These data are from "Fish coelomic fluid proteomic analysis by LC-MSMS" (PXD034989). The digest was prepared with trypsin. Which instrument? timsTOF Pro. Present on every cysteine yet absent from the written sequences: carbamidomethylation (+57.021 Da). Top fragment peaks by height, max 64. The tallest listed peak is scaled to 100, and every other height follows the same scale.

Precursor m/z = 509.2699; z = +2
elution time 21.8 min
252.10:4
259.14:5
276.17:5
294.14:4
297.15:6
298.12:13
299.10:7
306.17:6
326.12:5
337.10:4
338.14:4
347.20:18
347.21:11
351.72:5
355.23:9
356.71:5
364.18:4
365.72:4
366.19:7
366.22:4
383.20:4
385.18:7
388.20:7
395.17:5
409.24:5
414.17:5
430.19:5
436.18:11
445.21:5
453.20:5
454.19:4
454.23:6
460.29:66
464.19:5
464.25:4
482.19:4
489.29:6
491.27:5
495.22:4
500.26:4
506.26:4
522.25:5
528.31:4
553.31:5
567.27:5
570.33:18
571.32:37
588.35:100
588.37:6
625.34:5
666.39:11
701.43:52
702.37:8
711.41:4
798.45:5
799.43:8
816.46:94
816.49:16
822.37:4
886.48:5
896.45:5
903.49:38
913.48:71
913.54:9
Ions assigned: y2 +TR 276.17; y3 +A 347.20; y4 +I 460.29; y5 +Q 588.35; y6 +L 701.43; y7 +D 816.46; y8 +S 903.49; b4 430.19; y2-NH3 259.14; y5-H2O 570.33; y5-NH3 571.32; y7-H2O 798.45; y7-NH3 799.43; b3-H2O 299.10; parent-H2O²⁺ 500.26; internal-LQI 355.23
Candidate: NSDLQIATR [0.99]
Modifications: none; Formula: C41H72N14O16; Calculated mass: 1016.5251 Da; Bond coverage: 7 of 8; Observed mass: 1016.525 Da